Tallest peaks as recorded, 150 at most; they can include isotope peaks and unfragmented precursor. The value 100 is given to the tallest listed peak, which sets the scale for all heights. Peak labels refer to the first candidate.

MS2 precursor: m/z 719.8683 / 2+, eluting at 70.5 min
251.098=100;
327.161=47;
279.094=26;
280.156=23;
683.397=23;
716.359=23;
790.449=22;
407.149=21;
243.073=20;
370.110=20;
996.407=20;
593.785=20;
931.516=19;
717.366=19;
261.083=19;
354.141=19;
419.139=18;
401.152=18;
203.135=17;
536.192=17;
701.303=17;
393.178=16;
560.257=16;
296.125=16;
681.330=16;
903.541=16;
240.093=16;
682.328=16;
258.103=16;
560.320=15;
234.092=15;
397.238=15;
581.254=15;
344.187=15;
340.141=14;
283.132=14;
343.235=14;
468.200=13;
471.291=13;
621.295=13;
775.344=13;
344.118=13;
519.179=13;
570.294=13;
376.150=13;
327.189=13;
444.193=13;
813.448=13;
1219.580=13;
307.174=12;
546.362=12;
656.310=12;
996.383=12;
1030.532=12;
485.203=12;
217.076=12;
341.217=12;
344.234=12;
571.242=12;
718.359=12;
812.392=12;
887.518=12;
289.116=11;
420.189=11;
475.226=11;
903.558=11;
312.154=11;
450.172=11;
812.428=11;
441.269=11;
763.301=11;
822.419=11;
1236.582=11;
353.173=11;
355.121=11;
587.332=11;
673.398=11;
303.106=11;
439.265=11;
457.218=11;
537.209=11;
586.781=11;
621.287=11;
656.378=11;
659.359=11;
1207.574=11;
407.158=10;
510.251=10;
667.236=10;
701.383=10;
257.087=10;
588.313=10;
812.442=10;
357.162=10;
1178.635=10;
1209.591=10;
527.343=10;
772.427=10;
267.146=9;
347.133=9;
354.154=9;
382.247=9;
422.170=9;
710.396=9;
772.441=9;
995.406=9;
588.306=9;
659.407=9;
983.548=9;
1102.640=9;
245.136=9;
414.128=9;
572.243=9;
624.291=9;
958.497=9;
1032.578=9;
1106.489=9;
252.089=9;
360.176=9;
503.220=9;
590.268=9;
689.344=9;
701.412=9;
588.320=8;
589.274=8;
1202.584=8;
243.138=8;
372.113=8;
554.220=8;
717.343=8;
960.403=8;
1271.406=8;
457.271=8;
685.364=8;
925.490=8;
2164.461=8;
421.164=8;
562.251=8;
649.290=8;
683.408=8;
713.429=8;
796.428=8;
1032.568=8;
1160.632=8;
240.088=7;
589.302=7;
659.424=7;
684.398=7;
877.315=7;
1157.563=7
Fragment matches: 203.135 y2+, 659.407 y6+, 790.449 y7+, 903.541 y8+, 1032.568 y9+, 1160.632 y10+, 279.094 b2+, 407.158 b3+, 536.192 b4+, 649.290 b5+, 995.406 b8+, 562.251 b9++, 1236.582 b10+, 527.343 y5-H2O+, 772.427 y7-H2O+, 261.083 b2-H2O+, 519.179 b4-NH3+, 763.301 b6-NH3+, 1106.489 b9-NH3+, 1219.580 b10-NH3+, 251.098 a2+, 621.287 a5+
ID: DYQELMNTKLAL
Match confidence: 0.90
PTMs: none; Formula: C63H103N15O21S; Share of listed intensity explained: 19%; Backbone bonds with an ion: 8 of 11; Observed mass: 1437.722 Da; Order not fixed by the main ion series: D1-Y2, N7-T8, A11-L12

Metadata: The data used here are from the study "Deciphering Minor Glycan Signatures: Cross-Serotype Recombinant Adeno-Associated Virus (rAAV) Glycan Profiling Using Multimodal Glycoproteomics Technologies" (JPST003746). The sample: organism: adeno-associated virus (recombinant vector); material: purified recombinant AAV vector preparation. Digestion: Asp-N. Instrument = timsTOF fleX MALDI-2.